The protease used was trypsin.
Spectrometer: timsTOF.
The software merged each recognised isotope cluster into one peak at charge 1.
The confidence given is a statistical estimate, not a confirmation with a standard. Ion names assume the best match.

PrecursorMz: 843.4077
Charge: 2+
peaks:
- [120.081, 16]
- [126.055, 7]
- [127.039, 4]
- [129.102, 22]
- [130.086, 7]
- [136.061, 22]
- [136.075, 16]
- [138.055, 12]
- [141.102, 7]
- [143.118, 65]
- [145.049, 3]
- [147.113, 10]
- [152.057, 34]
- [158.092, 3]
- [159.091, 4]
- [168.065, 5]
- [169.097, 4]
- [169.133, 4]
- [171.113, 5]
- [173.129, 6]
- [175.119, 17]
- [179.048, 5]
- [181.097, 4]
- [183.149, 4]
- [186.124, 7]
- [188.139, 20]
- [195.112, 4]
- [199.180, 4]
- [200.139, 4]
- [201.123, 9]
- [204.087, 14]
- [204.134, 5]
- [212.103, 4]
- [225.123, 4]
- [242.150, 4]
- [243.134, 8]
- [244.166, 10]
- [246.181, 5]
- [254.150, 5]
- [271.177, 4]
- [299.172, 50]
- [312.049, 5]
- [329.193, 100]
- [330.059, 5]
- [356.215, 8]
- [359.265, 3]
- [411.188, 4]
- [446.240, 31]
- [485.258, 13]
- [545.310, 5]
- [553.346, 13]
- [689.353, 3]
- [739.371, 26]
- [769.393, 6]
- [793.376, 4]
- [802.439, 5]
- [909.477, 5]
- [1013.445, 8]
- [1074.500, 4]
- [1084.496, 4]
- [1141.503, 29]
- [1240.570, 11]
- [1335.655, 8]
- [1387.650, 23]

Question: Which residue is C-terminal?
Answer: R, that is, arginine.

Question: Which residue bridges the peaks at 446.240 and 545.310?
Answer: Here the gap is 99.070, a match for valine (V) with its residue mass of 99.068.

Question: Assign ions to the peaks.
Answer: 175.12 y1, 329.19 y3, 739.37 y7, 1013.45 y9, 1084.50 y10, 1141.50 y11, 1240.57 y12, 1387.65 y13, 171.11 b1, 299.17 b2, 446.24 b3, 545.31 b4, 158.09 y1-NH3, 143.12 a1, 271.18 a2, 195.11 internal PP, 212.10 internal NP, 411.19 internal PPTD, 120.08 immonium F

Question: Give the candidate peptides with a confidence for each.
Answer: [+57.0215]-IQFVGAC[+57.0215]NPPTDPGR (highly likely)

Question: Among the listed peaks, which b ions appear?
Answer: b1, b2, b3 and b4.

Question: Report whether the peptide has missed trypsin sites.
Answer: No site was missed.